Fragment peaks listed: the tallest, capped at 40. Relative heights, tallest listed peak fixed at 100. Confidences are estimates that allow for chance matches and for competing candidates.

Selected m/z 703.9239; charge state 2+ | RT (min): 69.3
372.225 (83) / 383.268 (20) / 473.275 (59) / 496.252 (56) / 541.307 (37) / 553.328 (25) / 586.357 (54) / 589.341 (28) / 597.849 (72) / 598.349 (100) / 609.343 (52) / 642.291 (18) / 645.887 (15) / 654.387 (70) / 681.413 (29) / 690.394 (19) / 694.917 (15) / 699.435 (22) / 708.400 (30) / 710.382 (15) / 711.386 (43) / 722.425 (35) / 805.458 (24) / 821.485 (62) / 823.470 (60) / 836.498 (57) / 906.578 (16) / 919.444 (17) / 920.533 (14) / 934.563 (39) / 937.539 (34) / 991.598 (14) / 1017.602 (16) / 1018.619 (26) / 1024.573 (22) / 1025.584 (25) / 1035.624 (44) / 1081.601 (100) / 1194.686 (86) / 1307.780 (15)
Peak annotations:
372.225: y3 +PQK
473.275: y4 +T
586.357: y5 +L
699.435: y6 +I
836.498: y7 +H
937.539: y8 +T
1024.573: y9 +S
1081.601: y10 +G
541.307: y10 2+
1194.686: y11 +I
597.849: y11 2+
1307.780: y12 +L
654.387: y12 2+
383.268: b4
708.400: b7 +STH
821.485: b8 +I
934.563: b9 +L
1035.624: b10 +T
920.533: y8-NH3
589.341: y11-NH3 2+
645.887: y12-NH3 2+
553.328: b6-H2O
690.394: b7-H2O
1017.602: b10-H2O
906.578: a9
694.917: precursor-H2O 2+
598.349: y11 2+ 13C
1025.584: y9 13C
Best candidate: VLIGSTHILTPQK
Match confidence: almost certain, 99%
Could also be: none in contention
Modified residues: none
Precursor error: +2.8 ppm
Bonds covered: 10 of 12
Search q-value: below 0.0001
Source protein: Syntaxin-binding protein 1 (STXBP1, P61764)
Species: Homo sapiens
Neutral mass: 1405.833 Da
Residues the ladder does not order: P11-K13

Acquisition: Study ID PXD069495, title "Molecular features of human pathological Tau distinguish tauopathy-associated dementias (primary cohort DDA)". Sample: Homo sapiens. Sample details: material: cerebral cortex; clinical group: chronic traumatic encephalopathy; extract: sarkosyl-insoluble fraction. The peptides result from digestion with trypsin. Instrument used: timsTOF Pro.